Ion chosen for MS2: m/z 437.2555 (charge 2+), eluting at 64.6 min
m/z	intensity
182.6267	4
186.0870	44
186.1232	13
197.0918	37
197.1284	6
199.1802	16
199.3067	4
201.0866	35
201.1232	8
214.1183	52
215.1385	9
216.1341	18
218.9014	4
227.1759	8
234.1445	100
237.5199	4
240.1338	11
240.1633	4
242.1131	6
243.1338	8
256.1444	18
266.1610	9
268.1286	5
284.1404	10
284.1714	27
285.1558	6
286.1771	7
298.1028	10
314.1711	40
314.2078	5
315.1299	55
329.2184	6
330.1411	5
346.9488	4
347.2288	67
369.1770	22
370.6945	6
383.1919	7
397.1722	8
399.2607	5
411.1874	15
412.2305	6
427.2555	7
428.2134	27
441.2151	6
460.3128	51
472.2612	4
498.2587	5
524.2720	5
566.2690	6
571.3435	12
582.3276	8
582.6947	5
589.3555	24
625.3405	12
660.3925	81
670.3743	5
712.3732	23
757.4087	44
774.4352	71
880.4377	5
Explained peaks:
- y2, 234.1445
- y3, 347.2288
- y4, 460.3128
- y5, 589.3555
- y6, 660.3925
- y7, 774.4352
- b2, 214.1183
- b3, 285.1558
- y2-H2O, 216.1341
- y3-H2O, 329.2184
- y5-H2O, 571.3435
- y5-H2O 2+, 286.1771
- y7-NH3, 757.4087
- b2-NH3, 197.0918
- b3-NH3, 268.1286
- b4-NH3, 397.1722
- a2, 186.1232
- NA internal, 186.0870
- IL-CO internal, 199.1802
- AE internal, 201.0866
- LS internal, 201.1232
- EI-CO internal, 215.1385
- IL internal, 227.1759
- EI internal, 243.1338
- AEI internal, 314.1711
- ILS internal, 314.2078
- NAE internal, 315.1299
- AEIL internal, 427.2555
- NAEI internal, 428.2134
Possible sequences:
#1 VNAEILSK 99%
Formula: C38H68N10O13
Calculated monoisotopic mass: 872.4967 Da
Explained intensity: 76%
Bonds covered: 6 of 7
Source protein: Phosphate import ATP-binding protein PstB (pstB, Q8KDZ5)
Organism: Chlorobaculum tepidum
Precursor neutral mass: 872.496 Da
Order not shown by the fragments: S7-K8

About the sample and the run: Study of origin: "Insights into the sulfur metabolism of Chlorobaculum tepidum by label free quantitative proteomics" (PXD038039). The sample originates from Chlorobaculum tepidum TLS. Experimental condition: material: whole cell lysate; time: 20 hours post incubation. The digest was prepared with trypsin. Method used for fragmentation: HCD.